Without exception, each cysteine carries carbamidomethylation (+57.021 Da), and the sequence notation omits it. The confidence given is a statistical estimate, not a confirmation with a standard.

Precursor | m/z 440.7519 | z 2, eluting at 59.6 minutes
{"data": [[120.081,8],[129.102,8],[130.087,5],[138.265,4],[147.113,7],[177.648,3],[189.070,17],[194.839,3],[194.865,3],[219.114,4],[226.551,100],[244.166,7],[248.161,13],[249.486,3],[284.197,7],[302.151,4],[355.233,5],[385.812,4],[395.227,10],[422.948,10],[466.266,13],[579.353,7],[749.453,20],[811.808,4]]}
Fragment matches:
| m/z | ion |
|---|---|
| 147.113 | y1 +K |
| 248.161 | y2 +T |
| 395.227 | y3 +F |
| 466.266 | y4 +A |
| 579.353 | y5 +I |
| 749.453 | y7 +GL |
| 189.070 | b2 +MG |
| 302.151 | b3 +L |
| 129.102 | y1-H2O |
| 130.087 | y1-NH3 |
| 284.197 | int GLI |
| 355.233 | int GLIA |
| 120.081 | immonium F |
Rank 1: MGLIAFTK
Est. probability: 99%
Calculated monoisotopic mass: 879.4888 Da | Bond coverage: 7 of 7 | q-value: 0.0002 | Observed mass: 879.489 Da

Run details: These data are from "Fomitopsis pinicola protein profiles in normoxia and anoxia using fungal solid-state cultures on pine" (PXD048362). The sample comes from Fomitopsis pinicola. Protease: trypsin. Acquisition was done on Orbitrap Exploris 480.